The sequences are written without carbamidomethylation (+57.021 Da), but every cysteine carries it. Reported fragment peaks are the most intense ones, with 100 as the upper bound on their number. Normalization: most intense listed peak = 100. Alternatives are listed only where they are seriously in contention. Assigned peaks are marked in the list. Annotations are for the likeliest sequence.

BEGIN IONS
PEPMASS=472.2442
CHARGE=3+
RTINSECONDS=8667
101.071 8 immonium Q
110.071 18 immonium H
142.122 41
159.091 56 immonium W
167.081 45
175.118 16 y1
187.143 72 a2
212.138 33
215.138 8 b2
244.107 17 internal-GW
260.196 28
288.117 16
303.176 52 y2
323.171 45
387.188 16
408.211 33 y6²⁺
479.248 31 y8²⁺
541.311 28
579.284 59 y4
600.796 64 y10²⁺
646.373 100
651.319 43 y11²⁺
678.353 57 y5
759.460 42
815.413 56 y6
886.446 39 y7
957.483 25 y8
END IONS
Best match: LTGWAAHVFEQR
Estimated confidence: almost certain
Alternative assignments: -
Mods: none | Elemental formula: C65H95N19O17 | Calculated mass: 1413.7153 Da | Error: -3.2 ppm | Intensity explained: 62% | Bond coverage: 9 of 11 | Order taken from the database: G3-W4, F9-E10

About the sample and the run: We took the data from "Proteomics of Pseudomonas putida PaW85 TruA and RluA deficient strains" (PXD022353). The material is from Pseudomonas putida KT2440. Conditions of this sample: strain: PaW85 (KT2440 isogenic); material: whole cells; genotype: rluA deletion; medium: M9 glucose + casamino acids; time: mid-log phase. Digestion: trypsin. Instrument used: LTQ Orbitrap XL.